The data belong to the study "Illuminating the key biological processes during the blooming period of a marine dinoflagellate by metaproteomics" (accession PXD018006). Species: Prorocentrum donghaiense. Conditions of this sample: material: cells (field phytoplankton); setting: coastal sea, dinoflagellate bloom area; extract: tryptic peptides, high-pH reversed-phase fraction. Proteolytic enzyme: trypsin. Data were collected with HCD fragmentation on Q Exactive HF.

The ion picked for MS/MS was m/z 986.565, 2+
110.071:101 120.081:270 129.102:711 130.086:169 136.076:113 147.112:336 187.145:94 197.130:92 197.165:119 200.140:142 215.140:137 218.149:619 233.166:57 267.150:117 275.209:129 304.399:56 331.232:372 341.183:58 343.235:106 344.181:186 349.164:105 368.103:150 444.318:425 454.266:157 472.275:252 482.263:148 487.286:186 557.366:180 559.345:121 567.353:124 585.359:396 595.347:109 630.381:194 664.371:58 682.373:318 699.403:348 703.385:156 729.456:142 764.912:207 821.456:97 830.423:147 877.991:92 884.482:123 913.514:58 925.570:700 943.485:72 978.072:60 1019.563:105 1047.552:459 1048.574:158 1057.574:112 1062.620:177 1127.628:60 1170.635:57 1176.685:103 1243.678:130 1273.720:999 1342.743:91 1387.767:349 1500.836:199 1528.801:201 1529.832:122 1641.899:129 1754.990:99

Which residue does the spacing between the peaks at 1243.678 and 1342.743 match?
Observed difference: 99.065. Matching residue: valine (V). Residue mass: 99.068.

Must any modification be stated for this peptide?
No modification to report.

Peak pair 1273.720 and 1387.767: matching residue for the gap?
It works out to 114.047, which fits asparagine (N) (residue mass 114.043).

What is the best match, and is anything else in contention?
KTLEINPNHPVVADLLAK (prob. 0.99)

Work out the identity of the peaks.
- imm. H, 110.071
- y1-H2O, 129.102
- y1-NH3, 130.086
- y1, 147.112
- int TL-CO, 187.145
- int PV, 197.130
- y2-H2O, 200.140
- int TL, 215.140
- y2, 218.149
- y3, 331.232
- b3, 343.235
- int TLE, 344.181
- int PNH, 349.164
- y4, 444.318
- b4-H2O, 454.266
- b4, 472.275
- int PVVAD, 482.263
- a5, 557.366
- y5, 559.345
- b5-H2O, 567.353
- b5, 585.359
- int PVVADL, 595.347
- y6, 630.381
- b6-NH3, 682.373
- b6, 699.403
- y7, 729.456
- b14++, 764.912
- b15++, 821.456
- b16++, 877.991
- b17++, 913.514
- y9, 925.570
- a9, 1019.563
- b9, 1047.552
- y10, 1062.620
- y11, 1176.685
- b11, 1243.678
- y12, 1273.720
- b12, 1342.743
- y13, 1387.767
- y14, 1500.836
- b14, 1528.801
- b15, 1641.899
- b16, 1754.990

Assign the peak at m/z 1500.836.
At m/z 1500.836 the ion is y14, which denotes the last 14 residues (INPNHPVVADLLAK), charge 1+.